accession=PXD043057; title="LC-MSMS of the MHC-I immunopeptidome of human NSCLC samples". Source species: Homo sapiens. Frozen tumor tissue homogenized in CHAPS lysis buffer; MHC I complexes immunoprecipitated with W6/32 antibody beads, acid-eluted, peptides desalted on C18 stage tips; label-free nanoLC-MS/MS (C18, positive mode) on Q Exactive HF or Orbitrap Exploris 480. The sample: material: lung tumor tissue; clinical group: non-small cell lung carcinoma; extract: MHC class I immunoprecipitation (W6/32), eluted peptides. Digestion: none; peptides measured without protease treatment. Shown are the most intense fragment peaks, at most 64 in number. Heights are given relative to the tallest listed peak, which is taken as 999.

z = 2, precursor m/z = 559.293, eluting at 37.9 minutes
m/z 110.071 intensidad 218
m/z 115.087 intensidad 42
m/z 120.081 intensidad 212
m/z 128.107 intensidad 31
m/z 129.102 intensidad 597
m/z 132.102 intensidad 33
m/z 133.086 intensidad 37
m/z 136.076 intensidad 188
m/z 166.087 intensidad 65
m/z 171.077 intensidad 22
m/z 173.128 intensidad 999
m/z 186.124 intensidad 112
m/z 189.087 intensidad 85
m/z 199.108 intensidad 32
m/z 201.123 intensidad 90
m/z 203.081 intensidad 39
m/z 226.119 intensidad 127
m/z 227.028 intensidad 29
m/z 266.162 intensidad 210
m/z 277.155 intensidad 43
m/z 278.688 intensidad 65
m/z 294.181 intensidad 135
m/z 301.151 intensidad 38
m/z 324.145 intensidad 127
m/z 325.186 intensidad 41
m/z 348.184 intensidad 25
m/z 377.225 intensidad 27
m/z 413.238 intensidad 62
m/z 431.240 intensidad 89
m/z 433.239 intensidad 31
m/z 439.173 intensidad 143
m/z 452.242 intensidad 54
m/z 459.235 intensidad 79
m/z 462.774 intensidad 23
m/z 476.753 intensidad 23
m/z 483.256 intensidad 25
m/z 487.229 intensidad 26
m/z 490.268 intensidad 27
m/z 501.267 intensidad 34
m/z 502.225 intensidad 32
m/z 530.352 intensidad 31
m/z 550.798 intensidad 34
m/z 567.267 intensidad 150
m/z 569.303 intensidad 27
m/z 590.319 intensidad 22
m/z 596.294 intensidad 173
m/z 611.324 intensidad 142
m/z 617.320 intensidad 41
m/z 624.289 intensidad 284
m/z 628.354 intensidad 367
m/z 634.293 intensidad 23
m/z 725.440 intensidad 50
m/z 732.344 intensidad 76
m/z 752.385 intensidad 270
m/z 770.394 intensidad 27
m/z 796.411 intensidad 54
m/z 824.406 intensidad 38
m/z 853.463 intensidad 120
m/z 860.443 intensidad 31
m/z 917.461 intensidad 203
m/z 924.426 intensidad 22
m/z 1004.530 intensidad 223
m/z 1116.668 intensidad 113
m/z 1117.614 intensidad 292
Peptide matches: {"SLGKDWHKF": "99%"}
Modified residues: none; Monoisotopic mass: 1116.5716 Da; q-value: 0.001; Precursor neutral mass: 1116.571 Da; Order taken from the database: S1-L2
Identified fragments: 110.07 H immonium, 120.08 F immonium, 166.09 y(1), 173.13 a(2), 201.12 b(2), 277.16 y(2)-NH3, 294.18 y(2), 301.15 int GKD, 431.24 y(3), 439.17 int DWH, 452.24 int WHK, 459.24 y(7)^2, 476.75 b(8)^2, 483.26 b(5)-H2O, 487.23 int GKDW, 501.27 b(5), 567.27 int KDWH, 617.32 y(4), 732.34 y(5), 796.41 a(7), 824.41 b(7), 860.44 y(6), 917.46 y(7)